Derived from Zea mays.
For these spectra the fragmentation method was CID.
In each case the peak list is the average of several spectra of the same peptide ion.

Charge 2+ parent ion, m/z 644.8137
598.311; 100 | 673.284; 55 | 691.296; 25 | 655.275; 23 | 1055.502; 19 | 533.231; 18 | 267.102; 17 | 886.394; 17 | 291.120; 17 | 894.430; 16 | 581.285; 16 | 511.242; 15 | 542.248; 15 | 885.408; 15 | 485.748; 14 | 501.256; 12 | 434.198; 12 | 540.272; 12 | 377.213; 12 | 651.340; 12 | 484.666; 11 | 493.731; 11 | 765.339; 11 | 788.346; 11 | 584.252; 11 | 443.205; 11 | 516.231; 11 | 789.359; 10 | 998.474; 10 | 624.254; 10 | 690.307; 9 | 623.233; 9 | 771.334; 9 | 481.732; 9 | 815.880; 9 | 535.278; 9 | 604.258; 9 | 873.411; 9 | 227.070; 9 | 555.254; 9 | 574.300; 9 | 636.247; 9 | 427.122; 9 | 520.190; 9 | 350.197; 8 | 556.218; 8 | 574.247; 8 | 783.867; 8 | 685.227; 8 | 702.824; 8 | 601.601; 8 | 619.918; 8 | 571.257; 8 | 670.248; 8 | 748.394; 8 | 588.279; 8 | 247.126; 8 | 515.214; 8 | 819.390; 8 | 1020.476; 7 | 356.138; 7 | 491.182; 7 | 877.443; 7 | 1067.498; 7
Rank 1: MTTQASAPPISQG
Reliability: 0.90
Modifications: none
Share of listed intensity explained: 39%
Residues whose order the peaks leave open: M1-A5, S6-A7, S11-G13
Annotated peaks:
598.311; 100 y6 | 673.284; 55 b7-H2O | 691.296; 25 b7 | 655.275; 23 ? | 1055.502; 19 ? | 533.231; 18 b5 | 267.102; 17 ? | 886.394; 17 ? | 291.120; 17 y3 | 894.430; 16 ? | 581.285; 16 y6-NH3 | 511.242; 15 ? | 542.248; 15 ? | 885.408; 15 b9 | 485.748; 14 ? | 501.256; 12 y5 | 434.198; 12 ? | 540.272; 12 ? | 377.213; 12 ? | 651.340; 12 y7-H2O | 484.666; 11 ? | 493.731; 11 ? | 765.339; 11 ? | 788.346; 11 b8 | 584.252; 11 ? | 443.205; 11 ? | 516.231; 11 ? | 789.359; 10 b8 isotope | 998.474; 10 b10 | 624.254; 10 ? | 690.307; 9 ? | 623.233; 9 ? | 771.334; 9 b8-NH3 | 481.732; 9 ? | 815.880; 9 ? | 535.278; 9 ? | 604.258; 9 ? | 873.411; 9 ? | 227.070; 9 ? | 555.254; 9 ? | 574.300; 9 ? | 636.247; 9 ? | 427.122; 9 ? | 520.190; 9 ? | 350.197; 8 ? | 556.218; 8 ? | 574.247; 8 ? | 783.867; 8 ? | 685.227; 8 ? | 702.824; 8 ? | 601.601; 8 ? | 619.918; 8 ? | 571.257; 8 ? | 670.248; 8 ? | 748.394; 8 ? | 588.279; 8 ? | 247.126; 8 ? | 515.214; 8 b5-H2O | 819.390; 8 ? | 1020.476; 7 ? | 356.138; 7 ? | 491.182; 7 ? | 877.443; 7 ? | 1067.498; 7 b11-H2O